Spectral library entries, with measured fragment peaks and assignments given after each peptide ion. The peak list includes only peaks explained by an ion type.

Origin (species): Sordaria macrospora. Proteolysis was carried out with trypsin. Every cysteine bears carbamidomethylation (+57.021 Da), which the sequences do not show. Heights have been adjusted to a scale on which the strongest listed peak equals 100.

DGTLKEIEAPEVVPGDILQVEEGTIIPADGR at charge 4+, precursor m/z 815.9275
- 232.140/26 [y2]
- 270.108/17 [int PGD]
- 298.139/5 [int EAP]
- 326.171/13 [int PEV]
- 383.192/15 [int PGDI]
- 496.277/11 [int PGDIL]
- 515.257/100 [y5]
- 624.334/19 [int PGDILQ]
- 628.341/53 [y6]
- 644.323/5 [b6]
- 741.425/16 [y7]
- 757.410/8 [b7]
- 842.472/11 [y8]
- 886.451/16 [b8]
- 899.493/24 [y9]
- 939.482/6 [b9-18]
- 957.487/65 [b9]
- 1028.543/14 [y10]
- 1139.564/11 [y11-18]
- 1157.579/22 [y11]
- 1183.584/51 [b11]
- 1256.640/16 [y12]
- 1282.647/13 [b12]
- 1381.720/21 [b13]
- 1384.707/5 [y13]
- 1862.953/6 [y18-17]
- 1879.975/23 [y18]
Estimated confidence: 0.99

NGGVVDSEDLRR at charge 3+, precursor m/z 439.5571
- 112.087/4 [imm. R-17]
- 144.077/8 [a2]
- 172.071/17 [b2]
- 175.119/16 [y1]
- 212.066/4 [b3-17]
- 214.120/5 [int GGV]
- 215.103/3 [int VD]
- 222.656/32 [y3^2]
- 229.093/13 [b3]
- 280.167/5 [y4^2]
- 311.134/4 [b4-17]
- 388.207/58 [y6^2]
- 444.306/7 [y3]
- 542.301/5 [y4-17]
- 592.808/3 [y11-18^2]
- 758.378/6 [y6-17]
- 873.407/9 [y7-17]
- 890.434/75 [y7]
- 972.470/3 [y8-17]
- 989.501/100 [y8]
- 1088.572/30 [y9]
- 1145.591/29 [y10]
- 1202.612/47 [y11]
Estimated confidence: 0.99